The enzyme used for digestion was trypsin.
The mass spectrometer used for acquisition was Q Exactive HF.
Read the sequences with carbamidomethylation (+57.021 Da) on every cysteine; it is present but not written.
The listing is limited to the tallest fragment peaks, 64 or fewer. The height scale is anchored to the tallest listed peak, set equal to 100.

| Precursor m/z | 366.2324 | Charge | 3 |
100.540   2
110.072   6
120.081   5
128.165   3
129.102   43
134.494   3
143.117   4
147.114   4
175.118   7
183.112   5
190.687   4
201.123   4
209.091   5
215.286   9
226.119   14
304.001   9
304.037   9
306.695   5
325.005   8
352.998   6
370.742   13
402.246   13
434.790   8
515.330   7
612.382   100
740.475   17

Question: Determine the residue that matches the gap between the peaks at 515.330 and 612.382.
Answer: The interval measures 97.052 and matches proline (P), residue mass 97.053.

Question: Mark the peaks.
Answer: 175.118: y1; 402.246: y3; 515.330: y4; 612.382: y5; 306.695: y5^2; 740.475: y6; 370.742: y6^2; 434.790: y7^2; 201.123: a2

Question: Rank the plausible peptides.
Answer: LDKKPLNLR
Confidence in the match: 99%
Next best: none